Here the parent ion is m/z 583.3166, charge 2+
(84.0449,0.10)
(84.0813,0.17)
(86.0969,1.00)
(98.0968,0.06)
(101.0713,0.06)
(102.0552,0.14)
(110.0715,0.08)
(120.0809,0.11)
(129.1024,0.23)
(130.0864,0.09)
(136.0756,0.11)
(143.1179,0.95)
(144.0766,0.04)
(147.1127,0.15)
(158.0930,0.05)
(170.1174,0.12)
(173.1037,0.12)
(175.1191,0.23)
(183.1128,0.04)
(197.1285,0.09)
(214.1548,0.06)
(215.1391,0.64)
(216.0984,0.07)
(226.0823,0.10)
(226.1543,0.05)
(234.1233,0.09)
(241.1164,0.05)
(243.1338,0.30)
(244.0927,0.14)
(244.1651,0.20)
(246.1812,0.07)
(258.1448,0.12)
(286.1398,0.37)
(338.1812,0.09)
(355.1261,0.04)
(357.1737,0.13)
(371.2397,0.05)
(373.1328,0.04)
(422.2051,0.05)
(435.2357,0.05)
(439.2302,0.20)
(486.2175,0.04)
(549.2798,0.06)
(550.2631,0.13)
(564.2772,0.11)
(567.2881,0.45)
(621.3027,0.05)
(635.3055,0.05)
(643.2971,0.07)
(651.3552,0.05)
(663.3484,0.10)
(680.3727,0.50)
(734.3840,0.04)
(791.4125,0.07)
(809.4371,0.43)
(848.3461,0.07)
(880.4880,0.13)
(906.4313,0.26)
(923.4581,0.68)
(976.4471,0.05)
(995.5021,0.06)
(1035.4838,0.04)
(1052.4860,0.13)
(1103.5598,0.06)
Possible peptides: {"[+57.0215]-LDAPSHIEVK": "85%"}
Chemical formula: C51H84N14O17; Calculated mass: 1164.6139 Da; Precursor error: +4.1 ppm; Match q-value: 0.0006; Species: Mus musculus; Precursor neutral mass: 1164.619 Da
Labelled peaks: 86.0969 Imm-L/I | 143.1179 a1 | 809.4371 y7 | 286.1398 b2 | 129.1024 y1-H2O | 84.0813 Imm-K-NH3 | 147.1127 y1 | 102.0552 Imm-E | 880.4880 y8 | 357.1737 b3 | 258.1448 a2 | 564.2772 int. PSHIE | 84.0449 Imm-E-H2O | 663.3484 int. PSHIEV | 130.0864 y1-NH3 | 338.1812 int. SHI | 110.0715 Imm-H | 246.1812 y2 | 791.4125 b7 | 995.5021 y9 | 435.2357 int. PSHI

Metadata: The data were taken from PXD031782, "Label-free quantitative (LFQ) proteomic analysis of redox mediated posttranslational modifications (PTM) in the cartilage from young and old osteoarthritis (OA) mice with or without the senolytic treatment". Sample from Mus musculus. The sample: strain: C57BL/6; material: knee joint cartilage; health: osteoarthritis (anterior cruciate ligament transection). enzyme=trypsin. What were the spectra measured on? Q Exactive HF.